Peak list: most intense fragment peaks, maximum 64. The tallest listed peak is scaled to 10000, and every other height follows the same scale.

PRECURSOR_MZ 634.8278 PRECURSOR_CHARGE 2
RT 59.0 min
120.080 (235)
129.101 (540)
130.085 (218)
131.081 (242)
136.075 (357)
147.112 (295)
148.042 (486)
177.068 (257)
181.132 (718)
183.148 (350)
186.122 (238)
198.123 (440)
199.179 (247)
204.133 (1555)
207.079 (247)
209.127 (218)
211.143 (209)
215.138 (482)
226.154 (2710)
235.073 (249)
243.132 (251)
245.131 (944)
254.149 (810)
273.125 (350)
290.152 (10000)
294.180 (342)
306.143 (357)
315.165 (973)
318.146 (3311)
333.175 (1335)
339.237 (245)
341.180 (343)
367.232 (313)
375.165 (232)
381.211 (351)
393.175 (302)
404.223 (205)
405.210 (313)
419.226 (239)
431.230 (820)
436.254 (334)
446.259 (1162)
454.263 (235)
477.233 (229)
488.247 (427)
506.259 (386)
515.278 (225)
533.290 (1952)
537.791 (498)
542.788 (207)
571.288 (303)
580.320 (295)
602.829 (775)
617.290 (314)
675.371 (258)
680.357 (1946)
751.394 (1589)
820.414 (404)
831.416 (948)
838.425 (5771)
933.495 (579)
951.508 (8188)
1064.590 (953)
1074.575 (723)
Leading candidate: (cam)-M(ox)ILSAFSLEGK - 90%
Mods: carbamidomethylation on the N-terminus and oxidation on M1
Elemental formula: C56H93N13O18S
Precursor mass error: -5.7 ppm
Matched intensity: 77%
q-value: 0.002
Peak assignments: imm F (120.080) | y1-H2O (129.101) | y1-NH3 (130.085) | y1 (147.112) | a1 (177.068) | y2-H2O (186.122) | y2 (204.133) | LE-CO internal (215.138) | LE internal (243.132) | b2-CH4SO (254.149) | a2 (290.152) | SAF internal (306.143) | y3-H2O (315.165) | b2 (318.146) | y3 (333.175) | b3-CH4SO (367.232) | SAFS internal (393.175) | LSAF internal (419.226) | b3 (431.230) | y4 (446.259) | b4-CH4SO (454.263) | FSLE internal (477.233) | y5-H2O (515.278) | y5 (533.290) | b5-H2O (571.288) | precursor-CH4SO²⁺ (602.829) | y6 (680.357) | y7 (751.394) | y8-H2O (820.414) | y8 (838.425) | y9-H2O (933.495) | y9 (951.508) | y10 (1064.590)

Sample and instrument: Digestion was done with trypsin. Setup: Orbitrap Fusion Lumos, HCD.